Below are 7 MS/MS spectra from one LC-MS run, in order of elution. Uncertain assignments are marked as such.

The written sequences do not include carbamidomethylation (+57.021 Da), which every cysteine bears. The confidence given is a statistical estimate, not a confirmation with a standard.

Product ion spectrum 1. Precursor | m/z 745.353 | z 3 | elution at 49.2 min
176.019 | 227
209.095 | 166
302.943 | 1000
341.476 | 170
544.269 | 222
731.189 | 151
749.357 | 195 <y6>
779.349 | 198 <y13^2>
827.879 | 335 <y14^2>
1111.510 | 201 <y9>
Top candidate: NLTHNPPSDFSFQNMNSKR
Confidence: 0.60
Next best: other - 0.40

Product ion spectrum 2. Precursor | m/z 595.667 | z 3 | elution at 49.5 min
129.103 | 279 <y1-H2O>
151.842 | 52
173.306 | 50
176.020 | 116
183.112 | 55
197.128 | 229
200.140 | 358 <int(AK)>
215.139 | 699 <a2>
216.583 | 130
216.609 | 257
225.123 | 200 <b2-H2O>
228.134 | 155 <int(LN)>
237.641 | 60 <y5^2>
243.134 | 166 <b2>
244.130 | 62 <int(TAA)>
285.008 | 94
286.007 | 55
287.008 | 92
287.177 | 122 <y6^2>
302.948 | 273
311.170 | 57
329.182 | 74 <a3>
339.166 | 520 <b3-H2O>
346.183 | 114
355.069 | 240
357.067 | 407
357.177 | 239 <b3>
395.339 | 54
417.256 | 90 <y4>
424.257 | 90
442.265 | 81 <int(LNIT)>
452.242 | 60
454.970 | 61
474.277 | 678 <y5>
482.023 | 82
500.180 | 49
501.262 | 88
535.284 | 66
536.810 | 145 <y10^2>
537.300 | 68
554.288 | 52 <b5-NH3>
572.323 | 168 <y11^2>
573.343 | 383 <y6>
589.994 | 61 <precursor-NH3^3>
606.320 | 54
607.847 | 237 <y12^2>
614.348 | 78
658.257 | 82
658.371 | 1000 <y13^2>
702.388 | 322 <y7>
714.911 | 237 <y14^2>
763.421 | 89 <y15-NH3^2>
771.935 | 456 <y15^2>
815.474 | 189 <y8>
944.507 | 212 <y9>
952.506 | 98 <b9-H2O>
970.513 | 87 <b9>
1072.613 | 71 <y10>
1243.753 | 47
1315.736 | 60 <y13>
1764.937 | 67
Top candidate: ELNITAAKEIEVGGGRK
Confidence: 0.99
Modified residues: none
Share of listed intensity explained: 71%
Order not shown by the fragments: E1-L2, G14-K17

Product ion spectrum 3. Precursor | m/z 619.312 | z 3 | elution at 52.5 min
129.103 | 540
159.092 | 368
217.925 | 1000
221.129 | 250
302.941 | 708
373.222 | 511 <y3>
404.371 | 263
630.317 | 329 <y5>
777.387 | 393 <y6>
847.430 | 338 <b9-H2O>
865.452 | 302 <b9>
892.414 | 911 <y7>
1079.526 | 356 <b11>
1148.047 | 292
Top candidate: KYGGISTASVDFEQPTR
Confidence: 0.90
Modified residues: none
Share of listed intensity explained: 48%
Order not shown by the fragments: K1-S9, E13-Q14, P15-R17

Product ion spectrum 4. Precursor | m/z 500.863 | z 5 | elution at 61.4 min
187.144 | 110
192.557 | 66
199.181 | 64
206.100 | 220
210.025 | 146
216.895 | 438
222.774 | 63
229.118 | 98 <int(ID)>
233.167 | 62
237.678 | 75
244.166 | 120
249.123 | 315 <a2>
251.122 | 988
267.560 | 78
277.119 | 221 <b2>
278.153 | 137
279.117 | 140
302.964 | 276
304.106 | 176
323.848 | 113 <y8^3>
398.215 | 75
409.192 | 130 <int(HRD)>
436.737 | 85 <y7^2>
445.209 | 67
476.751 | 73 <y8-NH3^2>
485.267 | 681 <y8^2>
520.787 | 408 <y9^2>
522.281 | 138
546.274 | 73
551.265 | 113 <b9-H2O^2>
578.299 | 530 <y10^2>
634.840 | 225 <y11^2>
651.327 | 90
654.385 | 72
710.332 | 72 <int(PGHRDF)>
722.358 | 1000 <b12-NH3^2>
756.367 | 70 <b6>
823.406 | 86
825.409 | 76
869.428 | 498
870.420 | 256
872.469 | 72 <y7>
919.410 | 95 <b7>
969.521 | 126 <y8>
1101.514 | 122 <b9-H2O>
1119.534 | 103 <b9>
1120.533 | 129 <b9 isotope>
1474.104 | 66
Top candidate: FETSKYYVTIIDAPGHRDFIK
Confidence: 0.90
Modified residues: none
Share of listed intensity explained: 51%
Order not shown by the fragments: F1-E2, T3-Y6, V8-T9, G15-K21

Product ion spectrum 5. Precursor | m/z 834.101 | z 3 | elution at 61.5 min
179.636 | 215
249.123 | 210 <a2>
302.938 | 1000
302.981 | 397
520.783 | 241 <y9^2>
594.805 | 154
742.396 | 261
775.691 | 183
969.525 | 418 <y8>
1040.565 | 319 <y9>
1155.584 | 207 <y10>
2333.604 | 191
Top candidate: FETSKYYVTIIDAPGHRDFIK
Confidence: 0.60
Next best: other - 0.40

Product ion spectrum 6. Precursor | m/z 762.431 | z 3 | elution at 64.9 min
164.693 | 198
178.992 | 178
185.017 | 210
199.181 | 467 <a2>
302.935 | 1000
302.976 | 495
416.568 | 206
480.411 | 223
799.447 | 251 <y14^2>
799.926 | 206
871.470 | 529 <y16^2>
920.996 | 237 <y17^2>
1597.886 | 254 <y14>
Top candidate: IIAFVGSPVEDNEKDLVKLAK
Confidence: 0.60
Next best: other - 0.40

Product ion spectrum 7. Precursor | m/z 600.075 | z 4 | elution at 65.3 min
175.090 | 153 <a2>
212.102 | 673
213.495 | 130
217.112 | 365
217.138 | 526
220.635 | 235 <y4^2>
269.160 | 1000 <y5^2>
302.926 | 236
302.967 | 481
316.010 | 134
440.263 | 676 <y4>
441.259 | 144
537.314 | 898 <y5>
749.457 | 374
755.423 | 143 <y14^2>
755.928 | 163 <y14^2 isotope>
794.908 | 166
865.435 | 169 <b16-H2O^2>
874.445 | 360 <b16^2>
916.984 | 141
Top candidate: AMTKDNNLLGRFDLTGIPPAPR
Confidence: 0.35
Next best: AMTKDNNLLGRFELSGIPPAPR - 0.25; other - 0.40
More than one peptide fits the precursor and some of the fragments.

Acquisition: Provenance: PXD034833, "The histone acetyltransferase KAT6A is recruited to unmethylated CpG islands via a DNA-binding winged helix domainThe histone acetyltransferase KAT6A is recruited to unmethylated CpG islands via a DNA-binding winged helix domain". The sample material stems from Homo sapiens. The sample: strain: HEK293; material: cells; extract: FLAG immunoprecipitation. Proteolysis was carried out with trypsin. Instrument used: Q Exactive HF. Fragmentation used: HCD.